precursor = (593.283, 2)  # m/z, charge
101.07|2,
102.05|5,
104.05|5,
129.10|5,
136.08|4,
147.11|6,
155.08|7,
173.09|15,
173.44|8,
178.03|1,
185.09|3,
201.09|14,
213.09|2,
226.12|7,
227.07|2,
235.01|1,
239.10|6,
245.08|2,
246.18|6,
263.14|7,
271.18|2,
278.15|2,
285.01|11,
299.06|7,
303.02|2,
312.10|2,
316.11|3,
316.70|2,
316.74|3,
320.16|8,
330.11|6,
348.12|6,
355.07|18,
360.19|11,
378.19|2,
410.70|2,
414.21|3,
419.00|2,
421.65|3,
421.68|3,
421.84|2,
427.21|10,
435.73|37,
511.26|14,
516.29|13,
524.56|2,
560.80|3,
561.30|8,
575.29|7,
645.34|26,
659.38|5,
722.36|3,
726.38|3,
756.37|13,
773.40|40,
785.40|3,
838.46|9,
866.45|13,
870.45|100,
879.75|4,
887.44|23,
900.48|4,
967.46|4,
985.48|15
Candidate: AEDPQERPPF - 99%
PTMs: none
Monoisotopic mass: 1184.5462 Da
Cleavages seen: 7 of 9
Species: Homo sapiens
Measured neutral mass: 1184.551 Da
Identified fragments: 101.07 [immonium Q], 102.05 [immonium E], 173.09 [a2], 185.09 [int DP-CO], 201.09 [b2], 213.09 [int DP], 226.12 [int PQ], 227.07 [int ED-H2O], 245.08 [int ED], 263.14 [y2], 316.11 [b3], 360.19 [y3], 378.19 [y6-H2O^2], 414.21 [int QER], 427.21 [y7-NH3^2], 435.73 [y7^2], 511.26 [int PQER], 516.29 [y4], 645.34 [y5], 756.37 [y6-NH3], 773.40 [y6], 870.45 [y7], 967.46 [y8-H2O], 985.48 [y8]

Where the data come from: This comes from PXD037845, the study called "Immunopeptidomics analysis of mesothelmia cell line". organism=Homo sapiens. The peptides under study were measured in the absence of a protease digestion step. Instrument of acquisition: Orbitrap Fusion.